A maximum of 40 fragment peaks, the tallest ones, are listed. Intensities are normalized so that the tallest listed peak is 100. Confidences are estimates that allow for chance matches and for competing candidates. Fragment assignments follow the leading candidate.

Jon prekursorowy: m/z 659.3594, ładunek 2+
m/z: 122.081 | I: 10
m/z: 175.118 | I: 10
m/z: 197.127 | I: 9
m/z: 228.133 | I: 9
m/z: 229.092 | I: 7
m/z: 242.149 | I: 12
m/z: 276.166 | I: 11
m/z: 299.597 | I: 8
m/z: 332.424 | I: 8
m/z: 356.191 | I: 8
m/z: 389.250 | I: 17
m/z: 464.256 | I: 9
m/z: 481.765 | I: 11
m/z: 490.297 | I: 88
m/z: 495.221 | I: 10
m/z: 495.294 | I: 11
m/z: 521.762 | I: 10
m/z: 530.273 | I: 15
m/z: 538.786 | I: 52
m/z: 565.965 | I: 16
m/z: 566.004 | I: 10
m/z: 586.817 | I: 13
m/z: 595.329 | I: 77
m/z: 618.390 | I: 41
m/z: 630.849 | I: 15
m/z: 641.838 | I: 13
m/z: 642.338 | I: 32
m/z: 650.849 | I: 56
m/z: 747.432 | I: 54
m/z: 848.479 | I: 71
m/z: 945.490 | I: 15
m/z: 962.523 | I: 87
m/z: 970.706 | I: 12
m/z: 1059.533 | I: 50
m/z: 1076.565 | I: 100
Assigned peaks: 175.118 [y1]; 276.166 [y2]; 389.250 [y3]; 490.297 [y4]; 618.390 [y5]; 747.432 [y6]; 848.479 [y7]; 962.523 [y8]; 481.765 [y8 2+]; 1076.565 [y9]; 538.786 [y9 2+]; 595.329 [y10 2+]; 630.849 [y11 2+]; 242.149 [b3]; 356.191 [b4]; 945.490 [y8-NH3]; 1059.533 [y9-NH3]; 530.273 [y9-NH3 2+]; 586.817 [y10-NH3 2+]; 650.849 [prec-NH3 2+]; 228.133 [int. LN]; 229.092 [int. NN]
Ranking: {"GALNNTEKTITR": "99%"}
Modifications: none | Chemical formula: C54H96N18O20 | Mass error: -0.4 ppm | Intensity explained: 84% | Bond coverage: 11 of 11 | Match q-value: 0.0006 | From protein: Flagellar associated protein (SS50377_11648, V6LVE9) | Residues: 331-342 | Organism: Spironucleus salmonicida | Neutral mass: 1316.704 Da

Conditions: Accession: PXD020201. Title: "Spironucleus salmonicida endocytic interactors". Sample species: Spironucleus salmonicida. The sample: extract: native anti-HA co-immunoprecipitation eluate. enzyme=trypsin. Data acquired on Orbitrap Fusion Lumos.